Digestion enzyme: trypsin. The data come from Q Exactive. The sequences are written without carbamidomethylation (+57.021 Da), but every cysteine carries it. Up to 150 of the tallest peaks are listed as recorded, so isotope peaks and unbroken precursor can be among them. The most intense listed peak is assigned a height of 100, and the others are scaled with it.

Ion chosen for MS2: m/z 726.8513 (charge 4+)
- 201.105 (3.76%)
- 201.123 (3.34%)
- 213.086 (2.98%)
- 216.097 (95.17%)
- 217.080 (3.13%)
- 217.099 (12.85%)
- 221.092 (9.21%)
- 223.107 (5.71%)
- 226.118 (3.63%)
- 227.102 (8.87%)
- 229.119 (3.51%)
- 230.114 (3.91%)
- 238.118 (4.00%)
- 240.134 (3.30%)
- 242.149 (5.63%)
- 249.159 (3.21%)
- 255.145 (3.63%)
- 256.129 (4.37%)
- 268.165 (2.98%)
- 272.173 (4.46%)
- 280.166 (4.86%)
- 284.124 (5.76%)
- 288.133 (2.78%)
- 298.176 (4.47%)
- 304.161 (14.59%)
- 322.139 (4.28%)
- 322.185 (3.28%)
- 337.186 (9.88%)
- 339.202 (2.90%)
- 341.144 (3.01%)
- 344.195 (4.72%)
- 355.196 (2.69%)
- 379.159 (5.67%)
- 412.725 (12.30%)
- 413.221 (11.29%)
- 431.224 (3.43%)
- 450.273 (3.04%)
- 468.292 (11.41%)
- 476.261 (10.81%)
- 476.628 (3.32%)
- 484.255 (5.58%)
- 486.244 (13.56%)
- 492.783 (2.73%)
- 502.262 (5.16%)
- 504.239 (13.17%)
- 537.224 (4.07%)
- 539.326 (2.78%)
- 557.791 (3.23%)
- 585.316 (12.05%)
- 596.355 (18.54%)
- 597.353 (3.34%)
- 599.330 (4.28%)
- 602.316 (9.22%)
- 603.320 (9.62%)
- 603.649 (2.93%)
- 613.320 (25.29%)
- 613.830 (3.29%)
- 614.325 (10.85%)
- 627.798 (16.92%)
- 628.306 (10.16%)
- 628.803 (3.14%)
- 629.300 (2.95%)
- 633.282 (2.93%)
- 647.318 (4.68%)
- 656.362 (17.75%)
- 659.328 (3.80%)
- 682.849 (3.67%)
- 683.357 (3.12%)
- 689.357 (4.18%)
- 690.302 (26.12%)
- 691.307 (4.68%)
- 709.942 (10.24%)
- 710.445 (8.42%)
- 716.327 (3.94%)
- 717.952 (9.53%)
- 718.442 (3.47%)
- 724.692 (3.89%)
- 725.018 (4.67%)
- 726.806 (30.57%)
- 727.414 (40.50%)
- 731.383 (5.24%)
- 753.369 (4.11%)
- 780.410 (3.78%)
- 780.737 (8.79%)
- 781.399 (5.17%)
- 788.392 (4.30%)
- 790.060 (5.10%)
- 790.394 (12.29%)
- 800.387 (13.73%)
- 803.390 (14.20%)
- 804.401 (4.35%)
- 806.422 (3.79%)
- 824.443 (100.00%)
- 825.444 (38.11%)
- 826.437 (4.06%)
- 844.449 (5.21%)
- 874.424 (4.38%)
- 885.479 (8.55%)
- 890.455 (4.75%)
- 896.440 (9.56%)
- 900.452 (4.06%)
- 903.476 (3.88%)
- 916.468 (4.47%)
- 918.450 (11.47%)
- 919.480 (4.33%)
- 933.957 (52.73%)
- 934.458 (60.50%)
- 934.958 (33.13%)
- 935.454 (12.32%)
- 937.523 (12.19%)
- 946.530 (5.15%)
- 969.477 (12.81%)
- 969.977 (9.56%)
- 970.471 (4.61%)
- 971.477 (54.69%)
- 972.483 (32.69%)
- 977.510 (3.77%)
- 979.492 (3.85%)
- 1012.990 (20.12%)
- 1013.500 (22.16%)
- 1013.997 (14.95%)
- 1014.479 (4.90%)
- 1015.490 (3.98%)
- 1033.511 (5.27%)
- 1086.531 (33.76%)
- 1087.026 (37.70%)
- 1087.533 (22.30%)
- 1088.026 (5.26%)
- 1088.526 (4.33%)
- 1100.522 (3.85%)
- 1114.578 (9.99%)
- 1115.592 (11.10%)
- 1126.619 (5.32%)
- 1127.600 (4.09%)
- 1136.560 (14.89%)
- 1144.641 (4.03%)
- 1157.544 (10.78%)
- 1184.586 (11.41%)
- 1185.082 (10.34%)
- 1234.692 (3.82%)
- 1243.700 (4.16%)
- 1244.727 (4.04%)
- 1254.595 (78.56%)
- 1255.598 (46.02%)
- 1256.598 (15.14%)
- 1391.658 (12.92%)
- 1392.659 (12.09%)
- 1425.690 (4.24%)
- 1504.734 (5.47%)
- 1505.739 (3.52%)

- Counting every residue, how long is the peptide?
  A total of 28 residues.

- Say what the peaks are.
  y2 304.161, y4 504.239, y5 633.282, y6 690.302, y7 803.390, y8 874.424, y9 971.477, y9^2 486.244, y10 1100.522, y11 1157.544, y12 1254.595, y12^2 627.798, y13 1391.658, y14 1504.734, y15^2 788.392, y18^2 933.957, y19^2 969.477, y20^2 1012.990, y21^2 1086.531, y21^3 724.692, y23^2 1184.586, y23^3 790.060, b2 216.097, b3 379.159, b5 537.224, b23^2 1136.560, b7-NH3 716.327, internal-YG 221.092, internal-APG 226.118, internal-EP 227.102, internal-GTP-H2O 238.118, internal-ALG 242.149, internal-GTP 256.129, internal-TPV-H2O 280.166, internal-PGE 284.124, internal-TPV 298.176, internal-YGT 322.139, internal-HAL 322.185, internal-PALG 339.202, internal-PVF 344.195, internal-GTPV 355.196, internal-PGHAL 476.261, internal-PVFSA 502.262, internal-PGHALH 613.320, b2 isotope 217.099, internal-PGHALH isotope 614.325, y12^2 isotope 628.306, y12^2 2nd isotope 628.803, y12^2 3rd isotope 629.300, y6 isotope 691.307, y23^3 isotope 790.394, y7 isotope 804.401, y18^2 isotope 934.458, y18^2 2nd isotope 934.958, y18^2 3rd isotope 935.454, y19^2 isotope 969.977, y19^2 2nd isotope 970.471, y9 isotope 972.483, y20^2 isotope 1013.500, y20^2 2nd isotope 1013.997, y21^2 isotope 1087.026, y21^2 2nd isotope 1087.533, y21^2 3rd isotope 1088.026, y23^2 isotope 1185.082, y12 isotope 1255.598, y12 2nd isotope 1256.598, y13 isotope 1392.659, y14 isotope 1505.739

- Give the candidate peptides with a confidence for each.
  SQYGTPVFSAPGHALHPGEPALGEAEER [99%]

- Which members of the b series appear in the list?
  b2, b3, b5 and b23.

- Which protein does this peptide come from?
  Microtubule associated protein 1A (MAP1A, F6VXP6, Macaca mulatta), residues 1142 to 1169; it is shared, with other genes numbering 1.